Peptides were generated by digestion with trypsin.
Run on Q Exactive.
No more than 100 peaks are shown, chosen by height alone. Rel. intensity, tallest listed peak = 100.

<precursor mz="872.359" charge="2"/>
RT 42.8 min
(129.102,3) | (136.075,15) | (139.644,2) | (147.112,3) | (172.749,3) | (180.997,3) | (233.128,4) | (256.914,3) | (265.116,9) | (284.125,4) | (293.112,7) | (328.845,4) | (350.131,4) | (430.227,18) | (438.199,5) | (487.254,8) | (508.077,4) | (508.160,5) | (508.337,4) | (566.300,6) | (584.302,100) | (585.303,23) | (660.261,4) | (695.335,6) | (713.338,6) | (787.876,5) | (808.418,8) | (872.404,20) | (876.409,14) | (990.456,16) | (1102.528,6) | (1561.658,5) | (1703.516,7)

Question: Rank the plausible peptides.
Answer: YEGEM(+15.99)QNYEPGPGEK
Conf.: confident, 99%

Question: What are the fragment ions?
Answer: 129.102 = y1-H2O, 136.075 = imm. Y, 147.112 = y1, 265.116 = a2, 284.125 = internal EPG, 293.112 = b2, 350.131 = b3, 430.227 = y4, 438.199 = internal PGPGE, 487.254 = y5, 566.300 = y6-H2O, 584.302 = y6, 585.303 = y6 13C, 695.335 = y7-H2O, 713.338 = y7, 876.409 = y8, 990.456 = y9

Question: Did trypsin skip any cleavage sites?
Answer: No.

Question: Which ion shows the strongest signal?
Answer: m/z 584.302 is labelled y6, which refers to the last 6 residues (PGPGEK), charge 1+.

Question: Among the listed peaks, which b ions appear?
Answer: b2 and b3.

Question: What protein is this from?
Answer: HMGB2 (MEDL_46497, A0A8S3TJG9), residues 70 to 84.